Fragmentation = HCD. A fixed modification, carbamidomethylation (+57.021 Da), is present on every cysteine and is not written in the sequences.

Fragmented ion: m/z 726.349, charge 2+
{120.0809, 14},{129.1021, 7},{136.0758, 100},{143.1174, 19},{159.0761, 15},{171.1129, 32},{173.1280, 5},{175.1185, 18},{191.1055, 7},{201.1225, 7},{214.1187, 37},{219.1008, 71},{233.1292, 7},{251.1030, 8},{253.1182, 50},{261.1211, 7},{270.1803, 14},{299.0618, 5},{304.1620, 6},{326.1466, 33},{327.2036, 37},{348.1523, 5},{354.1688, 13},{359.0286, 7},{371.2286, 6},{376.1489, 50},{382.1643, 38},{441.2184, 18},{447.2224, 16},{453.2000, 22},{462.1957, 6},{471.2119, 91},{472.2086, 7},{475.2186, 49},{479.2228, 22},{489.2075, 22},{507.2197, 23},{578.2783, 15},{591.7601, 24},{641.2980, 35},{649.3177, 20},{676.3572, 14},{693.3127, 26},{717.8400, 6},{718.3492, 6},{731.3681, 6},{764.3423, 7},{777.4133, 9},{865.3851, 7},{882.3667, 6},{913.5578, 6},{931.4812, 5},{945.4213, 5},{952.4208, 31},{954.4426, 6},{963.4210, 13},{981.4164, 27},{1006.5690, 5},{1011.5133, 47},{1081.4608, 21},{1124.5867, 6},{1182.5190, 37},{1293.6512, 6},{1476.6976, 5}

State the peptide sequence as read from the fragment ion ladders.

The precursor sits at m/z 726.349 with charge 2+, so the neutral mass is 1450.683 Da.

Here is the y series, read from the C-terminus and starting from water plus a proton (19.018):
y1 175.1185: +156.1007 = R
y2 304.1620: +129.0435 = E
y3 441.2184: +137.0564 = H
y4 578.2783: +137.0599 = H
y5 649.3177: +71.0394 = A
y6 764.3423: +115.0246 = D
y7 865.3851: +101.0428 = T
y8 952.4208: +87.0357 = S
y9 1081.4608: +129.0400 = E
y10 1182.5190: +101.0582 = T
Whole peptide (MH+) minus the last y ion: 269.17 = tentatively L/I + R, order unknown

Take a proton (1.007) as the start and read the b series from the N-terminus:
b2 171.1129: +170.1056 = tentatively A + V, or G + L/I, order unknown
b3 270.1803: +99.0674 = V
b4 371.2286: +101.0483 = T

Partial sequence: [170.1056 Da]VTESTDAHHER.

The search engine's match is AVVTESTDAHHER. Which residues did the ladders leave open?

AV accounts for the 170.1056 gap (calc. 170.106).
Its calculated mass is 1450.680 Da, and the precursor gives 1450.683.

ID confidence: 99%
Marked peaks: 175.1185 -> y1, 304.1620 -> y2, 441.2184 -> y3, 578.2783 -> y4, 649.3177 -> y5, 764.3423 -> y6, 865.3851 -> y7, 952.4208 -> y8, 1081.4608 -> y9, 1182.5190 -> y10, 591.7601 -> y10^2+, 641.2980 -> y11^2+, 171.1129 -> b2, 270.1803 -> b3, 371.2286 -> b4, 143.1174 -> a2, 717.8400 -> parent-NH3^2+